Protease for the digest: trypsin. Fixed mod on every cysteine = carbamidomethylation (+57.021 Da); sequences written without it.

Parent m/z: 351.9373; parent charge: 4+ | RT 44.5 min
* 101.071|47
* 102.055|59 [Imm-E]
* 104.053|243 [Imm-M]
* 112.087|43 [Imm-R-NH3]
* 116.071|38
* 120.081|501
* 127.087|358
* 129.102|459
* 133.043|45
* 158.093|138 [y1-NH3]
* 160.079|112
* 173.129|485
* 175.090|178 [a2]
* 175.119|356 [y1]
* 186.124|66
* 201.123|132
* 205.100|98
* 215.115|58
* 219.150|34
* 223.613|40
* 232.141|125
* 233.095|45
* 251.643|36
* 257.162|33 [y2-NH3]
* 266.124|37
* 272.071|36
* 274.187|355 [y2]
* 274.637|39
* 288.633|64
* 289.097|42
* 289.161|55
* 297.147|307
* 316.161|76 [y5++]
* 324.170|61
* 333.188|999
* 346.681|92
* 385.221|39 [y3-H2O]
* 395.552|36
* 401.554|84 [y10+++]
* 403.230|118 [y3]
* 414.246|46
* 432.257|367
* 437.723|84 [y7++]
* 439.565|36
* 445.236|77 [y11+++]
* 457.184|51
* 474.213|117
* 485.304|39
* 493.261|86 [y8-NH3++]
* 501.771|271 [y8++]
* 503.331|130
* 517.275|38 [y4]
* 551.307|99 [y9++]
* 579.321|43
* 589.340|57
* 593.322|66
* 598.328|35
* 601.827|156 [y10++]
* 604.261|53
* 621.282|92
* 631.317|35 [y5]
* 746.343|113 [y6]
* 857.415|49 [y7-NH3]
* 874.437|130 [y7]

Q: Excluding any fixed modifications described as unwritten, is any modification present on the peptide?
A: None to report.

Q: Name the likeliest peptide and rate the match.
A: AMTVKKDNNEVR [confident, 99%]
Likely also present: GKQCFVTGR, charge 3, m/z 351.52; its peaks: b2 186.124, y2 232.141, y3 333.188, y4 432.257, b4 474.213, y5 579.321, b5 621.282